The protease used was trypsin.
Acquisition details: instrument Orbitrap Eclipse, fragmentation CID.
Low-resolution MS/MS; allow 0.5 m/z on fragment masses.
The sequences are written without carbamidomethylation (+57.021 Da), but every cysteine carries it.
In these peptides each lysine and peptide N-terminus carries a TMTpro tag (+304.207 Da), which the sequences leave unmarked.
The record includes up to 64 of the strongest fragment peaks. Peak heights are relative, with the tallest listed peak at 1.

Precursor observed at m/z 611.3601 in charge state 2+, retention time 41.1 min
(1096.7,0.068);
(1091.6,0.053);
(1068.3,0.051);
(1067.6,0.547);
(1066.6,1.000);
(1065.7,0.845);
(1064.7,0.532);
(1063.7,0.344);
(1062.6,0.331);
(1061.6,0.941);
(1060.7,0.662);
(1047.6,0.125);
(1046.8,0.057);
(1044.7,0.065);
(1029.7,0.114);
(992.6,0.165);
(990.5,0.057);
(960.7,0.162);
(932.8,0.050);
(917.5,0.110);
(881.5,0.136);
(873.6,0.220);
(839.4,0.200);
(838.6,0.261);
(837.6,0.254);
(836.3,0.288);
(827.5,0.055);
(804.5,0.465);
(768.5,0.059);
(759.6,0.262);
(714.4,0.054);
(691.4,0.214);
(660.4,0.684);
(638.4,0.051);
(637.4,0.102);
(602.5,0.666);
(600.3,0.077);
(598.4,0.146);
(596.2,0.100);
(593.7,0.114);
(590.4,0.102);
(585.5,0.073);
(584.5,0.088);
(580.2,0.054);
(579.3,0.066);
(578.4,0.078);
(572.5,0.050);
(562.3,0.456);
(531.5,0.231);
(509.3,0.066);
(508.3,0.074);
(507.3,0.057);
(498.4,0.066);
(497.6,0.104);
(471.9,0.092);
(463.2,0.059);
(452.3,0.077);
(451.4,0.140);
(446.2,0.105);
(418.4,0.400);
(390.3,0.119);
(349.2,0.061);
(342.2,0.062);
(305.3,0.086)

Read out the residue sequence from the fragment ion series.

The precursor, m/z 611.3601 with charge state 2+, has neutral mass 1220.706 Da.

The y-ion series, read from the C-terminus, with a start of 19.018 (water plus a proton):
y 349.2: +330.2 = residues not identified by this step
y 463.2: +114.0 = N
y 562.3: +99.1 = V
y 691.4: +129.1 = E
y 804.5: +113.1 = L/I
Delta mass, final y ion to intact peptide (MH+): 417.2 = L/I with the terminal +304.21

b ladder, read from the N-terminal end, beginning with a proton (1.007):
b1 418.4: +417.4 = L/I with the terminal +304.21
b2 531.5: +113.1 = L/I
b3 660.4: +128.9 = E
b4 759.6: +99.2 = V
b5 873.6: +114.0 = N
b6 960.7: +87.1 = S
b7 1047.6: +86.9 = S
What is left from the last b ion to MH+ less water: 156.1 = R

The peptide comes out as LLEVNSSR, calculated mass 1220.705 Da. Note that the steps do not separate L from I.

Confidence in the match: 99%
Assigned peaks:
  349.2 y3
  390.3 a1
  418.4 b1
  446.2 y4-NH3
  463.2 y4
  531.5 b2
  562.3 y5
  602.5 precursor-H2O++
  660.4 b3
  691.4 y6
  759.6 b4
  804.5 y7
  873.6 b5
  960.7 b6
  1029.7 b7-H2O
  1047.6 b7